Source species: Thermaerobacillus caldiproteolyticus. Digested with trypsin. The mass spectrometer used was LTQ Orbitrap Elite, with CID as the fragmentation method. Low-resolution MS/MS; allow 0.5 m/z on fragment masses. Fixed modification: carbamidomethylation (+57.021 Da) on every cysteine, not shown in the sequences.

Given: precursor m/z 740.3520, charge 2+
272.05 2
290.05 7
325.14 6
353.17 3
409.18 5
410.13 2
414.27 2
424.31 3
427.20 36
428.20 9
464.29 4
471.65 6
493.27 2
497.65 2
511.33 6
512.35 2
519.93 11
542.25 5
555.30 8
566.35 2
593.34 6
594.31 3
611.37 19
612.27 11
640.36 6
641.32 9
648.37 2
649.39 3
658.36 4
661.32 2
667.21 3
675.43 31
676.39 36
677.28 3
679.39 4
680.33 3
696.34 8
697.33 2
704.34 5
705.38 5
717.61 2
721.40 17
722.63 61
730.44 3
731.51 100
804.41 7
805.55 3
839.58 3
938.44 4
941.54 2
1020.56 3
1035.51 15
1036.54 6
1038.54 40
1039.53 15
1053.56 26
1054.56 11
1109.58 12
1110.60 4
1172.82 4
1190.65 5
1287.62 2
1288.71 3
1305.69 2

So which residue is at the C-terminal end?
Arginine [R].

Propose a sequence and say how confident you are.
EAGIAPHYVDHDR
ID confidence: 0.99

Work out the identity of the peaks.
290.05 is y2+ | 427.20 is y3+ | 542.25 is y4+ | 641.32 is y5+ | 804.41 is y6+ | 941.54 is y7+ | 1038.54 is y8+ | 519.93 is y8++ | 1109.58 is y9+ | 555.30 is y9++ | 640.36 is y11++ | 676.39 is b7+ | 839.58 is b8+ | 938.44 is b9+ | 1053.56 is b10+ | 1190.65 is b11+ | 1305.69 is b12+ | 409.18 is y3-H2O+ | 1020.56 is y8-H2O+ | 353.17 is b4-H2O+ | 424.31 is b5-H2O+ | 658.36 is b7-H2O+ | 1035.51 is b10-H2O+ | 1287.62 is b12-H2O+ | 414.27 is a5+ | 648.37 is a7+ | 731.51 is p-H2O++ | 428.20 is y3+ 13C | 677.28 is b7+ 13C | 805.55 is y6+ 13C | 1036.54 is b10-H2O+ 13C | 1039.53 is y8+ 13C | 1054.56 is b10+ 13C | 1110.60 is y9+ 13C

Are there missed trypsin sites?
Missed cleavages: none.

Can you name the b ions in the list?
b7, b8, b9, b10, b11 and b12.